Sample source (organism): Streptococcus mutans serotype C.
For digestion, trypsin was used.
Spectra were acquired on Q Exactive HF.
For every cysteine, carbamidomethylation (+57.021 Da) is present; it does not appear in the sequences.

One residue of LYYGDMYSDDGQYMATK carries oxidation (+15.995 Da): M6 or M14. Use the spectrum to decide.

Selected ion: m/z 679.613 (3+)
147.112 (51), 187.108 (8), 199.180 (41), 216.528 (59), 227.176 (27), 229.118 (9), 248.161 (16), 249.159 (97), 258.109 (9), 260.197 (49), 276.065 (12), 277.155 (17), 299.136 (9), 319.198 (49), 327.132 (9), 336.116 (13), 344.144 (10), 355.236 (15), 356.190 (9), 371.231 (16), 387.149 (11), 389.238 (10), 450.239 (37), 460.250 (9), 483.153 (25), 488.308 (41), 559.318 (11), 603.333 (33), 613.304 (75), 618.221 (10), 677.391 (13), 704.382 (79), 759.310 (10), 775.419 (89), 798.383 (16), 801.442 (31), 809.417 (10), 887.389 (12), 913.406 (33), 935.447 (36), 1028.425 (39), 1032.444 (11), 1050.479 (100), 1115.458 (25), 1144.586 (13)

The observation of y4 at 450.239, y5 at 613.304 and y9 at 1028.425 is consistent with M6 and inconsistent with M14. It is on M6, making the peptide LYYGDM[+15.9949]YSDDGQYMATK.

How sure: 99%
Fragment annotation:
- a2, 249.159
- y5, 613.304
- y1, 147.112
- y3, 319.198
- y9, 1028.425
- y4, 450.239
- y8, 913.406
- YGDM[+15.9949] internal, 483.153
- y10, 1115.458
- b2, 277.155
- y7, 798.383
- y2, 248.161
- b6, 759.310
Likely co-fragmented peptide: ILQEEGCGVDCATDVELK/3 at m/z 679.31, with b2 227.176, y2 260.197, b3 355.236, y3 389.238, y4 488.308, y5 603.333, y6 704.382, y7 775.419, b8 887.389, y8 935.447, y9 1050.479